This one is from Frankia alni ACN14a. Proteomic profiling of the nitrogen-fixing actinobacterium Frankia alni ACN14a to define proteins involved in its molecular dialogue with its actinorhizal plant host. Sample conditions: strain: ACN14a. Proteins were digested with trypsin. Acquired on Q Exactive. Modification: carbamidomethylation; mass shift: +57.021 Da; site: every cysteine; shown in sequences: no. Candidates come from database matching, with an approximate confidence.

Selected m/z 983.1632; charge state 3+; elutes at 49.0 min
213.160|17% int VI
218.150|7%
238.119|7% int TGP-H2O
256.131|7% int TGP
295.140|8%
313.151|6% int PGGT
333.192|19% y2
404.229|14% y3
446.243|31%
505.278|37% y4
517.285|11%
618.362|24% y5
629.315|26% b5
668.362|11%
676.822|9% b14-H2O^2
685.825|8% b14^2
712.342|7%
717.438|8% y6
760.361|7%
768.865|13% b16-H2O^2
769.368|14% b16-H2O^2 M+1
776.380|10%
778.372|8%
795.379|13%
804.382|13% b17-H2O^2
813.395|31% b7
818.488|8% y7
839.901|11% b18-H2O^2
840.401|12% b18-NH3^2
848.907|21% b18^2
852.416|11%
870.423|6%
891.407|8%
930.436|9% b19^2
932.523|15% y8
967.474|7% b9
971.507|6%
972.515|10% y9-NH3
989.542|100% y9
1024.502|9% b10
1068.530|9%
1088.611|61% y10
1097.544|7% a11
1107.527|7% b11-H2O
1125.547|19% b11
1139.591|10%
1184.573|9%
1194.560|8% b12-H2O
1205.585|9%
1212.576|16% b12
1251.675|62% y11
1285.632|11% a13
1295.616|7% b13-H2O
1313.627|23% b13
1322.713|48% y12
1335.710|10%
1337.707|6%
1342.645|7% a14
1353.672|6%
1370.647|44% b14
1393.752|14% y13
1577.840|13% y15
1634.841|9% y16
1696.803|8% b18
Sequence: WSAQRPSPGGTSTGPSAAYVGNTVITAWK - 98%
Mass error: +1.8 ppm | Bonds covered: 20 of 28 | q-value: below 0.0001 | Source protein: Uncharacterized protein (FRAAL2378, Q0RN65) | Organism: Frankia alni | Observed mass: 2946.468 Da